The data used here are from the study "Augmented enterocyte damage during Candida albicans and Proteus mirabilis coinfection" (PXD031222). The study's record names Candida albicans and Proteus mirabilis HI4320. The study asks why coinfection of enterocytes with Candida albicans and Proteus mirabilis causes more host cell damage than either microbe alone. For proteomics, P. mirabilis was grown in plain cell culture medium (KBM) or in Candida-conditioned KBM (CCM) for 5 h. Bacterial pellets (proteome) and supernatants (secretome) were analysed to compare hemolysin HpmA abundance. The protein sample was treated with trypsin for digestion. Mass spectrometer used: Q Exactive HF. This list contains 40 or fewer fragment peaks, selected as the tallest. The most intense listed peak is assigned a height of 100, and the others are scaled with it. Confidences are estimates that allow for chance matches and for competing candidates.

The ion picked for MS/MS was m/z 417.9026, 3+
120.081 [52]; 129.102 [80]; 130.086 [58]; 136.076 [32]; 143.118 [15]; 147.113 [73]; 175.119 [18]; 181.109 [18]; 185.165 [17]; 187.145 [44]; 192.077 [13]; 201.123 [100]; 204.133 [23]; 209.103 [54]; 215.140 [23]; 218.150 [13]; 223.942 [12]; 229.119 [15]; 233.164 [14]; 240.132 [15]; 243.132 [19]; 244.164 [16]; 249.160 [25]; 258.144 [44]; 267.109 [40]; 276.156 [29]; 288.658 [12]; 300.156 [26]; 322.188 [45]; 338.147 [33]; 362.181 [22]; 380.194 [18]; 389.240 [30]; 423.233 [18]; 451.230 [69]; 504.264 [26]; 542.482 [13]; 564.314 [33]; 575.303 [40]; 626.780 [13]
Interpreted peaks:
147.11 y1 +K
276.16 y2 +E
389.24 y3 +L
504.26 y4 +D
575.30 y5 +A
322.19 b3 +IAH
451.23 b4 +E
564.31 b5 +L
129.10 y1-H2O
130.09 y1-NH3
258.14 y2-H2O
423.23 b8-H2O++
300.16 internal-LAD
338.15 internal-AHE
362.18 internal-HEL-H2O
380.19 internal-HEL
First choice: IAHELLADLEK (99%)
Modifications: none | Elemental formula: C56H94N14O18 | Monoisotopic mass: 1250.6871 Da | Backbone bonds with an ion: 8 of 10 | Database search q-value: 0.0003 | Organism: Proteus mirabilis | Measured neutral mass: 1250.686 Da | Order not fixed by the main ion series: I1-H3